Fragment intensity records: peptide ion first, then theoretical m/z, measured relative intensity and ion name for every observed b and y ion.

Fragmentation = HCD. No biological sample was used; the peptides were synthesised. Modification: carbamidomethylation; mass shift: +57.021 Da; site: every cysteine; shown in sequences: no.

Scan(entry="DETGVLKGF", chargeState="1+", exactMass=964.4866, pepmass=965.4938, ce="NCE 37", masses=[245.077,346.124,351.203,403.146,464.287,502.214,800.415], heights=[100,33,84,100,19,33,9], assignment=["b2","b3","y3","b4","y4","b5","b8"])

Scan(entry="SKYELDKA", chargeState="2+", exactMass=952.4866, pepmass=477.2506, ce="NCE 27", masses=[216.134,218.150,333.177,369.687,379.198,432.727,433.735,446.261,508.240,575.304,621.324,736.351,738.367,864.446], heights=[67,20,12,1,14,7,16,16,9,23,6,19,100,3], assignment=["b2","y2","y3","y6 2+","b3","b7 2+","y7 2+","y4","b4","y5","b5","b6","y6","b7"])

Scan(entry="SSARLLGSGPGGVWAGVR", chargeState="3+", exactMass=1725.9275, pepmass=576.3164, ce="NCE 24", masses=[175.071,175.119,274.187,294.666,331.209,344.200,386.719,402.246,415.230,449.748,463.756,478.259,492.267,515.294,520.778,521.775,550.286,570.312,588.325,606.828,628.378,663.352,685.399,687.394,741.420,744.415,772.431,776.939,801.437,829.453,898.489,955.511,983.527,1040.548,1042.543,1099.564,1139.617], heights=[2,4,1,17,18,3,2,27,6,83,4,28,10,3,29,7,7,53,100,2,19,8,9,14,2,19,17,4,24,47,11,2,3,13,2,2,11], assignment=["b2","y1","y2","y5 2+","y3","y6 2+","b8 2+","y4","b9 2+","y9 2+","b10 2+","y10 2+","b11 2+","b5","b12 2+","y11 2+","y12 2+","b13 2+","y5","y13 2+","b6","b14 2+","b7","y6","y15 2+","y7","b8","y16 2+","y8","b9","y9","y10","b11","b12","y11","y12","b13"])

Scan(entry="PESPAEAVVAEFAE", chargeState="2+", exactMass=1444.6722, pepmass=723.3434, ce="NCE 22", masses=[148.060,219.098,227.103,314.135,366.166,482.225,495.209,566.246,611.267,665.314,682.304,764.383,781.373,835.420,880.441,951.478,964.462,1080.521,1132.552,1227.589,1298.626], heights=[26,48,3,9,43,9,23,51,30,67,37,19,100,7,72,27,3,77,3,26,6], assignment=["y1","y2","b2","b3","y3","b5","y4","y5","b6","y6","b7","y7","b8","y8","b9","b10","y9","b11","y11","b12","b13"])

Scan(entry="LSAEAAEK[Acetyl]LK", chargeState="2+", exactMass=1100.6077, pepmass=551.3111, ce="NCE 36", masses=[147.113,201.123,260.197,272.160,401.203,430.302,543.277,559.345,630.382,701.419,830.462,842.425,901.499,988.531], heights=[11,37,14,8,3,45,1,34,67,100,46,2,66,60], assignment=["y1","b2","y2","b3","b4","y3","b6","y4","y5","y6","y7","b8","y8","y9"])

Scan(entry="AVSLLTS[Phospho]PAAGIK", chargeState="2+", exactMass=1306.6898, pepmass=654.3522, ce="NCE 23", masses=[147.113,171.113,258.145,260.197,317.218,371.229,388.255,459.293,469.241,484.313,525.783,556.345,569.299,585.361,618.834,723.344,752.359,824.391,920.449,937.475,991.486,1048.507,1050.559,1137.592,1161.592], heights=[13,20,20,1,12,24,6,1,15,28,13,23,53,10,2,32,1,100,2,64,5,2,13,39,5], assignment=["y1","b2","b3","y2","y3","b4","y4","y5","y9 2+","b5","y10 2+","y6","y11 2+","b6","y12 2+","y7","b7","y8","b9","y9","b10","b11","y10","y11","b12"])

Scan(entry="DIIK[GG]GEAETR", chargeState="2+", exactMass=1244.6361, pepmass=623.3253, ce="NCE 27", masses=[175.119,229.118,276.167,342.202,405.209,452.728,476.246,509.270,565.812,584.340,605.289,662.310,770.404,904.448,970.484,1017.532,1071.532], heights=[3,32,13,10,4,29,12,79,4,13,8,100,2,62,2,21,1], assignment=["y1","b2","y2","b3","y3","y7 2+","y4","y8 2+","y9 2+","b4","y5","y6","b6","y7","b8","y8","b9"])

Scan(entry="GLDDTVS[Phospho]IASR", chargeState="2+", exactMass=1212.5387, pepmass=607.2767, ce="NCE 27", masses=[171.113,175.119,262.151,286.140,333.188,401.167,446.272,502.214,613.271,712.339,928.414,1043.441], heights=[81,59,45,40,72,27,26,26,100,19,54,83], assignment=["b2","y1","y2","b3","y3","b4","y4","b5","y5","y6","y8","y9"])

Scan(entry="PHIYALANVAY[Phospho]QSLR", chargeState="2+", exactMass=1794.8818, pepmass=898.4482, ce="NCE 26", masses=[175.119,235.119,348.203,375.235,503.294,511.266,582.303,695.388,746.323,766.425,817.360,849.922,880.468,916.429,979.536,1030.472,1050.573,1101.509,1214.593,1285.630,1293.603,1421.661,1448.693,1561.777,1621.777], heights=[9,100,28,3,8,17,23,26,12,22,25,23,12,8,13,31,4,38,24,22,3,2,36,18,2], assignment=["y1","b2","b3","y3","y4","b4","b5","b6","y5","b7","y6","y14 2+","b8","y7","b9","y8","b10","y9","y10","y11","b11","b12","y12","y13","b14"])

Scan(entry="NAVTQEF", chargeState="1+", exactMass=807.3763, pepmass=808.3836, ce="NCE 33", masses=[166.086,186.087,285.156,295.129,386.203,423.187,514.262,524.235,643.305], heights=[36,69,100,13,23,9,6,12,9], assignment=["y1","b2","b3","y2","b4","y3","b5","y4","b6"])

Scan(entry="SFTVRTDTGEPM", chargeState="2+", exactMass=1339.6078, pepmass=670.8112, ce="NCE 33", masses=[150.058,235.108,247.111,336.155,591.325,807.400,906.399,908.447,965.469,1005.467,1094.511,1106.515], heights=[4,3,100,1,2,7,1,2,6,2,60,4], assignment=["y1","b2","y2","b3","b5","b7","y8","b8","b9","y9","b10","y10"])

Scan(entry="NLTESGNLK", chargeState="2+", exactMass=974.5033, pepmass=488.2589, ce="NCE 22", masses=[228.134,329.182,374.695,431.237,518.293,647.336,748.384,861.468], heights=[38,5,4,5,10,21,100,1], assignment=["b2","b3","y7 2+","y8 2+","y5","y6","y7","y8"])

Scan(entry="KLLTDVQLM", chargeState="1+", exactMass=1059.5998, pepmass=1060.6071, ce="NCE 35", masses=[150.058,242.186,263.142,355.270,391.201,456.318,571.345,670.413,798.472,911.556], heights=[33,23,6,46,8,24,100,84,60,36], assignment=["y1","b2","y2","b3","y3","b4","b5","b6","b7","b8"])

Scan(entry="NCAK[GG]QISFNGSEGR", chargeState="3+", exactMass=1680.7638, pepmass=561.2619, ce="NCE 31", masses=[175.119,232.140,275.081,310.143,346.118,358.661,361.183,383.678,415.203,448.215,458.719,483.736,505.237,588.256,619.279,668.834,704.352,716.314,766.348,784.368,829.398,853.380,916.431,966.464,1094.522], heights=[5,18,44,4,13,7,11,2,3,17,5,2,83,6,100,10,13,17,68,6,7,89,5,20,16], assignment=["y1","y2","b2","y6 2+","b3","b5 2+","y3","y7 2+","b6 2+","y4","b7 2+","y9 2+","y5","b4","y6","y11 2+","y12 2+","b5","y7","y13 2+","b6","y8","b7","y9","y10"])